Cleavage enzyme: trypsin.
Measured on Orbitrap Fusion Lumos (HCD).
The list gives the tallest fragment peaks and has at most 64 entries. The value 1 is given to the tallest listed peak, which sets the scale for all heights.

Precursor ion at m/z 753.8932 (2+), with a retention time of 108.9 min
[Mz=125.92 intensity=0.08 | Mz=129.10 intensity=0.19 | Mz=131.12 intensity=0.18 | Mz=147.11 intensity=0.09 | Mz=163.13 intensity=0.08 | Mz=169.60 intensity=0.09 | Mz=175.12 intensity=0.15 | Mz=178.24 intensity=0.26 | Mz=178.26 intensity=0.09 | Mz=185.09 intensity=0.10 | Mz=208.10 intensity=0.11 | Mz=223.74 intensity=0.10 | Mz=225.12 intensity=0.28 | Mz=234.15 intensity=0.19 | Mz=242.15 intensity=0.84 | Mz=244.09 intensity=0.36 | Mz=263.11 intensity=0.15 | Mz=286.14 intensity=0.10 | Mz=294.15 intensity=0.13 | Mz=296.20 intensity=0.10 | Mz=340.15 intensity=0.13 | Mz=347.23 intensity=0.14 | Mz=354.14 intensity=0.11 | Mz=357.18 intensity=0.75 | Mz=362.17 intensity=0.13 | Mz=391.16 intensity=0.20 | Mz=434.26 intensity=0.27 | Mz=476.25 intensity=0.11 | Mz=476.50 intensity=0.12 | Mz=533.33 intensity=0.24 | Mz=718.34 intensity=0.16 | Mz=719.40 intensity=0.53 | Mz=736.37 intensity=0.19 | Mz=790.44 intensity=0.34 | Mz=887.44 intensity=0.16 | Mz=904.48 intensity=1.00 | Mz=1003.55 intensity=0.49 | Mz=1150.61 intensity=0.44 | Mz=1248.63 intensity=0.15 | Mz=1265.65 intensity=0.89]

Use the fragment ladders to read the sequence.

For precursor m/z 753.8932 and charge 2+: neutral mass 1505.772 Da.

Here is the y series, read from the C-terminus and starting from water plus a proton (19.018):
y1 147.11: +128.09 = K
y2 234.15: +87.04 = S
y3 347.23: +113.08 = L/I
y4 434.26: +87.03 = S
y5 533.33: +99.07 = V
y? 719.40: +186.07 = a gap, perhaps W, or A + D, or E + G
y? 790.44: +71.04 = A
y? 904.48: +114.04 = N
y? 1003.55: +99.07 = V
y? 1150.61: +147.06 = F
y? 1265.65: +115.04 = D
From the final y ion to the whole peptide (MH+): 241.13 = a gap, perhaps L/I + Q

b ladder (N-terminus first), start = proton (1.007):
b2 242.15: +241.14 = a gap, perhaps L/I + Q
b3 357.18: +115.03 = D

Combined: {241.14}DFVNA{186.07}VSLSK. These steps give only the mass of each gap. Each L may be isoleucine.

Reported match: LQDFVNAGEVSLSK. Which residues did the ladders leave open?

241.14 = LQ (calculated 241.143)
186.07 = GE (calculated 186.064)
Peptide mass: 1505.773 Da (calculated).

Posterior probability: 99%
Explained peaks: 147.11 [y1] | 234.15 [y2] | 347.23 [y3] | 434.26 [y4] | 533.33 [y5] | 719.40 [y7] | 790.44 [y8] | 904.48 [y9] | 1003.55 [y10] | 1150.61 [y11] | 1265.65 [y12] | 242.15 [b2] | 357.18 [b3] | 129.10 [y1-H2O] | 887.44 [y9-NH3] | 1248.63 [y12-NH3] | 225.12 [b2-NH3] | 340.15 [b3-NH3] | 244.09 [int(QD)] | 263.11 [int(DF)] | 286.14 [int(GEV)] | 362.17 [int(DFV)] | 391.16 [int(QDF)]